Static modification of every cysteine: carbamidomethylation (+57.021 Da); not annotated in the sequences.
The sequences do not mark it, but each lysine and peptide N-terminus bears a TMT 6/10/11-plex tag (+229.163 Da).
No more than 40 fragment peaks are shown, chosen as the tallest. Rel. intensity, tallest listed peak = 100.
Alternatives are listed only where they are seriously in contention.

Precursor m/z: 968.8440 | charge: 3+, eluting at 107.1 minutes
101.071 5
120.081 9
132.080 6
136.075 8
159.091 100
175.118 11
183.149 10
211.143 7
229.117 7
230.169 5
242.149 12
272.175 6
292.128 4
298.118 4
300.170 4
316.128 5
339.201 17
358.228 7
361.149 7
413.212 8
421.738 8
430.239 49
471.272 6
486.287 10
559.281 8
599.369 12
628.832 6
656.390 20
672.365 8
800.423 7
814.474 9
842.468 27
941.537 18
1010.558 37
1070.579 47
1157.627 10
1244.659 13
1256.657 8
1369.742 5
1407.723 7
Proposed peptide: QQLGWVEWLQYSFPLQLEPSAR
ID confidence: almost certain
PTMs: only the fixed ones
Molecular formula: C134[13C]4H203N32[15N]O36
Precursor error: -2.5 ppm
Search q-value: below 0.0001
Order not shown by the fragments: P14-L15, P19-A21
What each peak is: 159.091 imm(W) | 430.239 y4 | 1070.579 b7 | 1010.558 y9 | 842.468 b5 | 656.390 b4 | 941.537 b6 | 339.201 int PLQ | 1244.659 y11 | 599.369 b3 | 242.149 int QL | 175.118 y1 | 183.149 int PL-CO | 486.287 b2 | 1157.627 y10 | 814.474 a5 | 120.081 imm(F) | 672.365 y6 | 136.075 imm(Y) | 1256.657 b8 | 413.212 y4-NH3 | 559.281 y5 | 1407.723 y12 | 358.228 b1 | 211.143 int PL | 800.423 y7 | 229.117 int VE | 272.175 int WL-CO | 1369.742 b9 | 230.169 cleaved tag | 101.071 imm(Q) | 316.128 int EW | 298.118 int EW-H2O | 300.170 int WL | 292.128 int QY

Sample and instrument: Sample origin: Mus musculus. Streptavidin pull-down of p110δ-AviTag or control from lysates; in-gel trypsin digestion; TMT10plex labelling; high-pH reversed-phase fractionation; nLC-MS/MS on Q Exactive Plus with HCD. Experimental condition: material: CD4+ T cell blasts; extract: streptavidin affinity purification; mixed: p110δ-AviTag vs control pull-down, unstimulated vs TCR-stimulated. The digestion used trypsin. Fragmentation was carried out by HCD, with Q Exactive Plus as the instrument.